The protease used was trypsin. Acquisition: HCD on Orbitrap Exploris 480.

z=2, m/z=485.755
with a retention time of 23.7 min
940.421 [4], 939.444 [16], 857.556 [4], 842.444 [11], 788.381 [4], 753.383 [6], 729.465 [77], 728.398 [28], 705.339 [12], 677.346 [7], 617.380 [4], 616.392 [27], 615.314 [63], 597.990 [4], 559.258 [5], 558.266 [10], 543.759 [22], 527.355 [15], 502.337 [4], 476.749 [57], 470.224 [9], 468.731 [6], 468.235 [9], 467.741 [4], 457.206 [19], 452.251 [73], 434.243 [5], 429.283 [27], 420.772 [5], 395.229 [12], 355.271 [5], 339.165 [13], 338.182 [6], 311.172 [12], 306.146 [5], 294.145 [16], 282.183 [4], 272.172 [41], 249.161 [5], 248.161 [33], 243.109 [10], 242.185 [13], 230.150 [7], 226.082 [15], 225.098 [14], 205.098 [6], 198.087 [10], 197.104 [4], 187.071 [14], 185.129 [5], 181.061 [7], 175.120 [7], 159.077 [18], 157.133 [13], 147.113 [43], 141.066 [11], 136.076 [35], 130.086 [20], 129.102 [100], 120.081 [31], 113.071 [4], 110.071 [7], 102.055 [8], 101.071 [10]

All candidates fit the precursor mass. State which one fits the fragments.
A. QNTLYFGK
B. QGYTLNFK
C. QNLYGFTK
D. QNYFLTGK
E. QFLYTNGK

Answer: C, QNLYGFTK. Matched ions (b and y): 4 for A, 2 for B, 8 for C, 4 for D and 2 for E.

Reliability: 0.99
Peak assignments: y1-H2O at 129.10 | y4 at 452.25 | y5 at 615.31 | parent-H2O^2 at 476.75 | y1 at 147.11 | imm(Y) at 136.08 | y2 at 248.16 | imm(F) at 120.08 | y6 at 728.40 | y1-NH3 at 130.09 | b2-NH3 at 226.08 | b2-H2O at 225.10 | b3-NH3 at 339.17 | y3 at 395.23 | b6-H2O at 705.34 | y7 at 842.44 | b2 at 243.11 | a1 at 101.07 | b5-H2O at 558.27 | y2-H2O at 230.15 | internal GF at 205.10 | b3-H2O at 338.18 | y4-H2O at 434.24 | internal GFT at 306.15